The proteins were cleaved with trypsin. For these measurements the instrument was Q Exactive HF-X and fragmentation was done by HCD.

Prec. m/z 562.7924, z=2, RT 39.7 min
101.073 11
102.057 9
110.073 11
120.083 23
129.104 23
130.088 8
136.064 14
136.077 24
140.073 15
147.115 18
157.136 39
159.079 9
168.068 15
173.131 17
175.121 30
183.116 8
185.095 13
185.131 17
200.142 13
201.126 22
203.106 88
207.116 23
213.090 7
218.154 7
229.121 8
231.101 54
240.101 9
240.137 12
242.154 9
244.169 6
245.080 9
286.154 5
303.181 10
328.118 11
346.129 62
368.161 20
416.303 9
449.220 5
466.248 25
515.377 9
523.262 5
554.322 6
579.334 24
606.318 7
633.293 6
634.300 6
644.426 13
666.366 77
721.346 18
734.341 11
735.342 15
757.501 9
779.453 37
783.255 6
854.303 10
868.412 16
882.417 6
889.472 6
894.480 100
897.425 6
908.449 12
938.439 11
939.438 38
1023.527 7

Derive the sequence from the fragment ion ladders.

The precursor appears at m/z 562.7924 with charge 2+; its neutral mass is 1123.570 Da.

y ladder as read from the C-terminus, with water plus a proton (19.018) as the base:
y1 175.121: +156.103 = R
y2 303.181: +128.060 = Q
y3 466.248: +163.067 = Y
y4 579.334: +113.086 = L/I
y5 666.366: +87.032 = S
y6 779.453: +113.087 = L/I
y7 894.480: +115.027 = D
y8 1023.527: +129.047 = E
MH+ exceeds the last y ion by 101.05, corresponding to T

Series: b; read from: N-terminus; start: a proton (1.007):
b2 231.101: +230.094 = a mass that would fit E + T, or M + V
b3 346.129: +115.028 = D

The matched peptide is TEDLSLYQR, calculated mass 1123.551 Da. The steps do not tell L from I, so the letters chosen there are not shown by the ladders.

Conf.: 0.99
Peak labels:
101.073 → imm(Q)
102.057 → imm(E)
136.077 → imm(Y)
173.131 → internal-LS-CO
175.121 → y1
183.116 → internal-LS-H2O
201.126 → internal-LS
203.106 → a2
213.090 → b2-H2O
229.121 → internal-DL
231.101 → b2
245.080 → internal-ED
286.154 → y2-NH3
303.181 → y2
328.118 → b3-H2O
346.129 → b3
449.220 → y3-NH3
466.248 → y3
579.334 → y4
666.366 → y5
779.453 → y6
894.480 → y7
1023.527 → y8